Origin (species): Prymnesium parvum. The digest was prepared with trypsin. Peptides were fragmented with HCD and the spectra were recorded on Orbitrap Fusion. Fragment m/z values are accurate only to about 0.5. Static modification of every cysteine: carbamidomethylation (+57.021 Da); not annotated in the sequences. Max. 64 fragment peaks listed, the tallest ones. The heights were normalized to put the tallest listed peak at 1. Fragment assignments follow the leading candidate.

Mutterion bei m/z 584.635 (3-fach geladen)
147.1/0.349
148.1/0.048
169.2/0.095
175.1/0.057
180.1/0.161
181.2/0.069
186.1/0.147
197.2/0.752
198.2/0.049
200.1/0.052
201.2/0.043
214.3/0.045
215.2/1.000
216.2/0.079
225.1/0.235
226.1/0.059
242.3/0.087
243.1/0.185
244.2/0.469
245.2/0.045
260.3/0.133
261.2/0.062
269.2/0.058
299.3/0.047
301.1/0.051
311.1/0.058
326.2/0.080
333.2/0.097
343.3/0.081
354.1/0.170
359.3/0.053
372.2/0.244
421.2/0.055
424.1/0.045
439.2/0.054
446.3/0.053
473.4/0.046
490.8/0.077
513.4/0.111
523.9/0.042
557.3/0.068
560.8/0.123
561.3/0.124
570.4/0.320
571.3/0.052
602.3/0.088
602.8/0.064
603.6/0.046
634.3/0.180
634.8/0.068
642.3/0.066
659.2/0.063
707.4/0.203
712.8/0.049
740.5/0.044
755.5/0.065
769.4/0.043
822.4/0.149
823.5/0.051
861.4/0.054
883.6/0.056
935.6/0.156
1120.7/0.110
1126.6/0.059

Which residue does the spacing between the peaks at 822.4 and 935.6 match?
Difference 113.2, in line with leucine or isoleucine (L/I) (residue mass 113.1).

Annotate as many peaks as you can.
147.1 is y1, 260.3 is y2, 359.3 is y3, 180.1 is y3 2+, 473.4 is y4, 570.4 is y5, 707.4 is y6, 822.4 is y7, 935.6 is y8, 1120.7 is y10, 561.3 is y10 2+, 634.3 is y11 2+, 755.5 is y13 2+, 243.1 is b2, 372.2 is b3, 242.3 is y2-H2O, 225.1 is b2-H2O, 215.2 is a2, 354.1 is b3-H2O or y6 2+, 571.3 is y5 13C, 823.5 is y7 13C

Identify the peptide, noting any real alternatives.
{"EIEIM(+15.99)GQIDHPNVIK": "very strong, 99%"}

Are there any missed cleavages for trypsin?
No, none.

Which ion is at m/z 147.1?
Ion y1 is the peak at m/z 147.1: the last residue (K), charge 1+.

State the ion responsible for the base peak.
m/z 215.2 represents a2, namely the first 2 residues (EI), charge 1+, minus CO.